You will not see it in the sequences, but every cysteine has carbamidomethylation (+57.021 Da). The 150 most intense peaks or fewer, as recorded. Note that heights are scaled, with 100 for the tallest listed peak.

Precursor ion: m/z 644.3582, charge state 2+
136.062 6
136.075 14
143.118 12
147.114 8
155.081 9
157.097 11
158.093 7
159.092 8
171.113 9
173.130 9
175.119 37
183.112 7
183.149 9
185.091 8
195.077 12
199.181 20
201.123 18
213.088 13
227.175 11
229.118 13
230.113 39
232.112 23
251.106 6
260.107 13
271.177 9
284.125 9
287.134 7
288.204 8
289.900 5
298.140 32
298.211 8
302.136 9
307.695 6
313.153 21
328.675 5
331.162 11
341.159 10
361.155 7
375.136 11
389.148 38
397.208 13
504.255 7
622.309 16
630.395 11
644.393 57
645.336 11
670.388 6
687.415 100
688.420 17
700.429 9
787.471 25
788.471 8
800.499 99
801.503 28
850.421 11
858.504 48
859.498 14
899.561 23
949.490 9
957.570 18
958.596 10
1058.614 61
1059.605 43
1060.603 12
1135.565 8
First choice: LDCVIGSAALLR (prob. 0.99)
Elemental formula: C55H98N16O17S
Monoisotopic mass: 1286.7017 Da
Explained intensity: 50%
Protein: Isovaleryl CoA dehydrogenase (aidB, Q1LS29)
Protein positions: 314-325
Neutral mass: 1286.702 Da
Residues the ladder does not order: L1-D2, S7-L10
Fragment assignments: 143.118: internal-IG-CO, 158.093: y1-NH3, 171.113: internal-IG, 175.119: y1, 199.181: internal-LL-CO, 201.123: a2, 227.175: internal-LL, 229.118: b2, 232.112: internal-CV-CO, 260.107: internal-CV, 271.177: y2-NH3, 287.134: internal-GSAA, 288.204: y2, 298.211: internal-ALL, 361.155: a3, 375.136: internal-DCV, 389.148: b3, 630.395: y6, 670.388: y7-NH3, 687.415: y7, 688.420: y7 M+1, 800.499: y8, 801.503: y8 M+1, 899.561: y9, 1059.605: y10, 1060.603: y10 M+1
Probably mixed in: TQTVASALEVLR/2 at m/z 644.37, with 230.113: b2, 331.162: b3, 787.471: y7, 858.504: y8, 957.570: y9, 1058.614: y10

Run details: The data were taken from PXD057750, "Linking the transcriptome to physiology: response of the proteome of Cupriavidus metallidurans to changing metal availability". Organism(s): Cupriavidus metallidurans CH34. Conditions of this sample: medium: Tris-buffered mineral salt medium with sodium gluconate. Proteolysis was carried out with trypsin. Run on Orbitrap Exploris 480, fragmented with HCD.